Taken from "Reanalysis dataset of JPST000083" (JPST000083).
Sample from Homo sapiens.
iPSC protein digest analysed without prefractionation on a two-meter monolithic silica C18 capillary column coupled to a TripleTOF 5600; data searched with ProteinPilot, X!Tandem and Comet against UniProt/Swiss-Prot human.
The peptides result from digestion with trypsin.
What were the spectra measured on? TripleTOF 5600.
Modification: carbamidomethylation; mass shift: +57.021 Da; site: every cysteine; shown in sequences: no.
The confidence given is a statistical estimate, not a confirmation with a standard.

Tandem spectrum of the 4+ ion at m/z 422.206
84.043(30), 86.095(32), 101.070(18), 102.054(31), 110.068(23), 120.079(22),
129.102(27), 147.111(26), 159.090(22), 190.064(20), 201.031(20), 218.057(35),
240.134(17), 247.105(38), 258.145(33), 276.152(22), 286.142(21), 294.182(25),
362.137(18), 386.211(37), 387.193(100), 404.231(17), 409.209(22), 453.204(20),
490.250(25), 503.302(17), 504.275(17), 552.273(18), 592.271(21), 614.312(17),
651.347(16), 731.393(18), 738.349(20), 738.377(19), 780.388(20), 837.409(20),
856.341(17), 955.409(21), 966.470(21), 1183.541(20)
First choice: GCWDSIHVVEVQEK
ID confidence: 90%
Explained intensity: 57%; Taxon: Homo sapiens
Ion assignments: 86.095 (imm L/I), 101.070 (imm Q), 102.054 (imm E), 110.068 (imm H), 129.102 (y(1)-H2O+), 147.111 (y(1)+), 159.090 (imm W), 190.064 (a(2)+), 218.057 (b(2)+), 258.145 (y(2)-H2O+), 276.152 (y(2)+), 386.211 (y(3)-H2O+), 387.193 (y(3)-NH3+), 490.250 (y(12)+++), 592.271 (b(10)++), 614.312 (y(5)-H2O+), 731.393 (y(6)+), 856.341 (b(7)+), 955.409 (b(8)+), 1183.541 (b(10)+)